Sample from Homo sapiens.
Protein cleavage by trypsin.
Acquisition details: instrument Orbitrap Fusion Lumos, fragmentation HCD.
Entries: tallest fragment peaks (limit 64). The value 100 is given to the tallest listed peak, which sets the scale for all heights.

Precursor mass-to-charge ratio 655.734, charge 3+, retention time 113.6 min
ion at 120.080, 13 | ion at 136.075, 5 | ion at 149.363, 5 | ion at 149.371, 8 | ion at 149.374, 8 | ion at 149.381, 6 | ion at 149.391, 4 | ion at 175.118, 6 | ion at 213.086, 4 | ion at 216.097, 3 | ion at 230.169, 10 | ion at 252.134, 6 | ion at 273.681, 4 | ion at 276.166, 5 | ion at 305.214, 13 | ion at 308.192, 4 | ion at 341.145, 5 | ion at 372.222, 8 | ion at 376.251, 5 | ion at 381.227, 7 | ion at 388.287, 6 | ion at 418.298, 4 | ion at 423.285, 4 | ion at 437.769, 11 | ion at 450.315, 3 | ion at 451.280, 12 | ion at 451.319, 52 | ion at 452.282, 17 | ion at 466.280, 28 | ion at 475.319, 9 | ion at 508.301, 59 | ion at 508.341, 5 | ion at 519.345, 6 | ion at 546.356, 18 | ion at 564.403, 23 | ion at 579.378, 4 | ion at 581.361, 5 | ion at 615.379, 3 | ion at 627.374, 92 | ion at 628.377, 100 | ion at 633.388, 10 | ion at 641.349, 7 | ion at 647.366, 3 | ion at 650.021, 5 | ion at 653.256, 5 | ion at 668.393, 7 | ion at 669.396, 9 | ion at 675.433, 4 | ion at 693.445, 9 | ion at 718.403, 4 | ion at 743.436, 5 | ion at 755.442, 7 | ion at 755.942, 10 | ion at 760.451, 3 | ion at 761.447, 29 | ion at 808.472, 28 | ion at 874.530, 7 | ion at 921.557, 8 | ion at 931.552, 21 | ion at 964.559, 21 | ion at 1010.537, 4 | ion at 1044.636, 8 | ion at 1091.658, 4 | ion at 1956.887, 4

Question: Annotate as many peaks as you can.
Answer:
451.319 y1 +K[TMTpro]
564.403 y2 +I
693.445 y3 +E
808.472 y4 +D
921.557 y5 +L
1091.658 y7 +GL
376.251 b1 +[TMTpro]-A
475.319 b2 +V
546.356 b3 +A
633.388 b4 +S
761.447 b5 +Q
874.530 b6 +L
931.552 b7 +G
1044.636 b8 +L
675.433 y3-H2O
615.379 b4-H2O
743.436 b5-H2O
305.214 cleaved tag

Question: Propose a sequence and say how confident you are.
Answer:
1) [TMTpro]-AVASQLGLLDEIK[TMTpro], probability 0.99

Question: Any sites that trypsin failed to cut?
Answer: No, none.

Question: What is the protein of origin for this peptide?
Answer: Zinc finger MYM-type protein 1 (ZMYM1, Q5SVZ6), residues 13 to 25.

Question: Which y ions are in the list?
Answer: y1, y2, y3, y4, y5 and y7.